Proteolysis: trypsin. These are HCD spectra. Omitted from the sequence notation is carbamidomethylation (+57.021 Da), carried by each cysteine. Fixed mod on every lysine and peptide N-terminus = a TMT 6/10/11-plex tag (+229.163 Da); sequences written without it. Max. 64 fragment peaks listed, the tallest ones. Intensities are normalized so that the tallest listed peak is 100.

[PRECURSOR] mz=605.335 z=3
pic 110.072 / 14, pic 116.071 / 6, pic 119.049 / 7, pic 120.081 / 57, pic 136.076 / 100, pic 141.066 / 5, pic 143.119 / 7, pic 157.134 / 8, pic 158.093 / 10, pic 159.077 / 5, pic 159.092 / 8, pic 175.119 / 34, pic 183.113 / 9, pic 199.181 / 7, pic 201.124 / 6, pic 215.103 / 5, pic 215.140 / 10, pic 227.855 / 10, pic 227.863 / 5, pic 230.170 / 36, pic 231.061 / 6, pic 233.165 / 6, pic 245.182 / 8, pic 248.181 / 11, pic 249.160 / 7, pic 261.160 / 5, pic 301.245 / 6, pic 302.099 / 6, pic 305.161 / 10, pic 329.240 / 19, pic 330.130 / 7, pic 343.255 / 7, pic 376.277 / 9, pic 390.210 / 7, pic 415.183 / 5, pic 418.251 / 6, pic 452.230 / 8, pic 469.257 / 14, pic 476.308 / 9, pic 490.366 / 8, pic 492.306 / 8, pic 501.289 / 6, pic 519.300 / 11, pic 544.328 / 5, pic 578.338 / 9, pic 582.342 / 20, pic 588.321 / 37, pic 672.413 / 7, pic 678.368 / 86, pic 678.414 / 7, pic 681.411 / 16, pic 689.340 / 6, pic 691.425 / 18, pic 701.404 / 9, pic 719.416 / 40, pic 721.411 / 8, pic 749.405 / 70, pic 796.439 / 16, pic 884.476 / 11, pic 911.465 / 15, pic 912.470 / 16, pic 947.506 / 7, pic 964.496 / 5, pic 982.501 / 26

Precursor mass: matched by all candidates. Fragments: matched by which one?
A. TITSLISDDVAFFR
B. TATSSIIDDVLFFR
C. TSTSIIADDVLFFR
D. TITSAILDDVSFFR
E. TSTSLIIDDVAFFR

The answer is C, TSTSIIADDVLFFR. Matches among the b and y ions: 2 for A, 6 for B, 10 for C, 2 for D and 6 for E.

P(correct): 99%
Fragment assignments:
m/z 120.081: imm. F
m/z 158.093: y1-NH3
m/z 175.119: y1
m/z 230.170: whole tag
m/z 302.099: int. ADD
m/z 305.161: y2-NH3
m/z 330.130: int. DDV
m/z 390.210: y6-NH3^2
m/z 415.183: int. IADD
m/z 418.251: b2
m/z 452.230: y3-NH3
m/z 469.257: y3
m/z 501.289: b3-H2O
m/z 519.300: b3
m/z 582.342: y4
m/z 588.321: b4-H2O
m/z 681.411: y5
m/z 691.425: a5
m/z 701.404: b5-H2O
m/z 719.416: b5
m/z 796.439: y6
m/z 911.465: y7
m/z 912.470: y7 isotope
m/z 964.496: y8-H2O
m/z 982.501: y8